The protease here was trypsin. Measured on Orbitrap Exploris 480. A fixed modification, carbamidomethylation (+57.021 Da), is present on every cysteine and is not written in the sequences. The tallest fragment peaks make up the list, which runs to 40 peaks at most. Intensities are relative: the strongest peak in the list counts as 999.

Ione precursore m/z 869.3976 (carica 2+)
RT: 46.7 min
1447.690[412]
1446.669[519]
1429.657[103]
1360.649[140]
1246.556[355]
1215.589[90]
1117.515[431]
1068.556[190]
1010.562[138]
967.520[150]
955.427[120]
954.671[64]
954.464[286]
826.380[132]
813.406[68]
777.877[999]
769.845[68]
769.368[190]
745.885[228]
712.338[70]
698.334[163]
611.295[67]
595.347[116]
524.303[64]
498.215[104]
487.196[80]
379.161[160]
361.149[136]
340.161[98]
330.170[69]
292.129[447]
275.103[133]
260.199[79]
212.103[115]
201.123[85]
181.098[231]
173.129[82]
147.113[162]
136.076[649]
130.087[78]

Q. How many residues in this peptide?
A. Number of residues: 13.

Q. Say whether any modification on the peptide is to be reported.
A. No modification to report.

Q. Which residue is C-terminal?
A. Residue: arginine (R).

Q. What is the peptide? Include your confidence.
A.
#1 YQSLEYQQSLCYR: 0.99

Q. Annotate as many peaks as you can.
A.
136.076  imm. Y
1446.669  y11
292.129  b2
1117.515  y8
1246.556  y9
954.464  y7
698.334  y5
379.161  b3
361.149  b3-H2O
275.103  b2-NH3
826.380  y6
498.215  y3
1429.657  y11-NH3
201.123  int. SL
173.129  int. SL-CO
611.295  y4

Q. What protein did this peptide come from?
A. DNA, SC003 (AO090003000876, Q2UKB6, Aspergillus oryzae), residues 398 to 410.